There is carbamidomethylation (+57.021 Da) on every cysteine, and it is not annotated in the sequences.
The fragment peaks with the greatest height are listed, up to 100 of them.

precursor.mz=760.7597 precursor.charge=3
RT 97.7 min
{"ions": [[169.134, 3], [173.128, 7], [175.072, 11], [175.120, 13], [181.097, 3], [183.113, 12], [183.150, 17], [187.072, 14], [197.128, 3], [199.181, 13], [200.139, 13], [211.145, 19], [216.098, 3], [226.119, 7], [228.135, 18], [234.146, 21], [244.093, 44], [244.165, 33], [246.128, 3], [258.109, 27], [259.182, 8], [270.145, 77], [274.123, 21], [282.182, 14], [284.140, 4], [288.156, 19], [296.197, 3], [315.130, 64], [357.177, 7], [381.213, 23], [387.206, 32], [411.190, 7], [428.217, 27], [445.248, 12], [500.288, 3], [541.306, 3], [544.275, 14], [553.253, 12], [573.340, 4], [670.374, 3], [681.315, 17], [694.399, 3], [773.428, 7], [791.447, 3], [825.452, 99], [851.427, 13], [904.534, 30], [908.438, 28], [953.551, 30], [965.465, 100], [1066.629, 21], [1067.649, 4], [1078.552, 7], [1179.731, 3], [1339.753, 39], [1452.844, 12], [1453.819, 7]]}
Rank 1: SSLLNEALICLLKPALYFSK [99%]
Molecular formula: C106H174N24O29S
Theoretical neutral mass: 2279.2599 Da
Precursor mass error: -1.2 ppm
Matched intensity: 50%
Bonds covered: 11 of 19
Neutral mass: 2279.257 Da
Marked peaks: 825.452 y7, 270.145 b3-18, 315.130 int NEA, 1339.753 y11, 387.206 int LIC, 953.551 y8, 428.217 int LNEA, 381.213 y3, 1066.629 y9, 234.146 y2, 288.156 b3, 544.275 y4, 282.182 int PAL, 1452.844 y12, 445.248 int PALY, 175.072 b2, 357.177 int LNE, 1179.731 y10, 670.374 y11^2, 500.288 int LICL

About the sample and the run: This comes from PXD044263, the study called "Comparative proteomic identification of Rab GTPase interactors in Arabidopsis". This one is from Arabidopsis thaliana. The sample: strain: Col-0; material: roots; treatment: naphthyl acetic acid; dose: 5 µM; time: 3 days after treatment (17 days growth); medium: 0.3x Murashige and Skoog, 1% sucrose, liquid; extract: anti-GFP co-immunoprecipitation of crosslinked microsomes. Protein digestion was performed with trypsin. Acquired on Q Exactive.